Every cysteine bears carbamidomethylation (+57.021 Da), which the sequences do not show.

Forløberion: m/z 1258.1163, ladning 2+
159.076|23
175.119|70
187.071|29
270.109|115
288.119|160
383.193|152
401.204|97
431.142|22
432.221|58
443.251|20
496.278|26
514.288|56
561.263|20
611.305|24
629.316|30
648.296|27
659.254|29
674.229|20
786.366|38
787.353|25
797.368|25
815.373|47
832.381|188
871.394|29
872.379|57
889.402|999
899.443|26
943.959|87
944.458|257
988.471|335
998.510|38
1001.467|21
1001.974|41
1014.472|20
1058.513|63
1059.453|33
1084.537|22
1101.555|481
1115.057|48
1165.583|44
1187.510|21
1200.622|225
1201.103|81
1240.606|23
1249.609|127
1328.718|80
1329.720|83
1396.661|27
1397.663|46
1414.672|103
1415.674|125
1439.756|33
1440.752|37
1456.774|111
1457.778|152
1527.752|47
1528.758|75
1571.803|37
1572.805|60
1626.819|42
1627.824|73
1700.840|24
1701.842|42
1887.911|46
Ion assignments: 175.12 -> y1 | 432.22 -> y3 | 561.26 -> y4 | 648.30 -> y5 | 832.38 -> y7 | 889.40 -> y8 | 988.47 -> y9 | 1101.56 -> y10 | 1200.62 -> y11 | 1328.72 -> y12 | 1456.77 -> y13 | 1571.80 -> y14 | 1700.84 -> y15 | 943.96 -> y17++ | 1001.47 -> y18++ | 187.07 -> b2 | 288.12 -> b3 | 401.20 -> b4 | 514.29 -> b5 | 629.32 -> b6 | 815.37 -> b8 | 1059.45 -> b10 | 1187.51 -> b11 | 1414.67 -> b13 | 1527.75 -> b14 | 1626.82 -> b15 | 871.39 -> y8-H2O | 872.38 -> y8-NH3 | 1084.54 -> y10-NH3 | 1439.76 -> y13-NH3 | 270.11 -> b3-H2O | 383.19 -> b4-H2O | 496.28 -> b5-H2O | 611.31 -> b6-H2O | 797.37 -> b8-H2O | 1396.66 -> b13-H2O | 159.08 -> a2 | 1249.61 -> precursor-NH3++ | 431.14 -> internal-DGEE | 443.25 -> internal-TLLD | 1001.97 -> y18++ iso1 | 1329.72 -> y12 iso1 | 1415.67 -> b13 iso1 | 1440.75 -> y13-NH3 iso1 | 1457.78 -> y13 iso1 | 1528.76 -> b14 iso1 | 1572.81 -> y14 iso1 | 1627.82 -> b15 iso1 | 1701.84 -> y15 iso1
Call: DATLLDGEEDQKVLVGPSSEQER
Posterior probability: 99%
Calculated monoisotopic mass: 2514.2086 Da; Precursor mass error: +3.8 ppm; Bond coverage: 18 of 22; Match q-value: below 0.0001; Neutral mass: 2514.218 Da

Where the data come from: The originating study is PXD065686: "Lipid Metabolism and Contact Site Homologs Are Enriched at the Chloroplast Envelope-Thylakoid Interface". Taxonomy: Lathyrus oleraceus. Sample details: material: chloroplast membrane fraction; extract: sucrose gradient membrane fraction, in-gel tryptic digest. The protease here was trypsin. Acquisition was done on Orbitrap Eclipse.